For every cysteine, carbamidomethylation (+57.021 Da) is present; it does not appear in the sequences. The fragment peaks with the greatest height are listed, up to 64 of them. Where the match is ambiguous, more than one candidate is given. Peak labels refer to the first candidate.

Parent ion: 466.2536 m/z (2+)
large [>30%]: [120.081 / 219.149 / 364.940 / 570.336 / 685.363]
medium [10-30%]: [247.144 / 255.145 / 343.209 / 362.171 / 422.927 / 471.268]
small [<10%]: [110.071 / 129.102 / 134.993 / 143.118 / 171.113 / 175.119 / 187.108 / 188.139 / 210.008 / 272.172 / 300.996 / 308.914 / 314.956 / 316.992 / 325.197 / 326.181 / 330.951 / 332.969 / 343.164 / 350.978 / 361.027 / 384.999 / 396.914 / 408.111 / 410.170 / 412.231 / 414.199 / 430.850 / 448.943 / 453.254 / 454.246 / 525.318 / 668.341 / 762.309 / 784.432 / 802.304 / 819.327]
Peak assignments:
120.081  imm. F
175.119  y_1
219.149  a_2
247.144  b_2
255.145  y_2-NH3
272.172  y_2
325.197  y_3-H2O
326.181  y_3-NH3
343.164  internal-DVQ
343.209  y_3
362.171  b_3
414.199  internal-DVQA
453.254  y_4-H2O
454.246  y_4-NH3
471.268  y_4
570.336  y_5
668.341  y_6-NH3
685.363  y_6
784.432  y_7
Putative peptide: FVDVQAPR, very strong
Elemental formula: C42H66N12O12
Calculated monoisotopic mass: 930.4923 Da
Intensity explained: 72%
Bonds covered: 7 of 7
Taxon: Homo sapiens

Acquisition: Biological source: Homo sapiens. For these spectra the fragmentation method was HCD.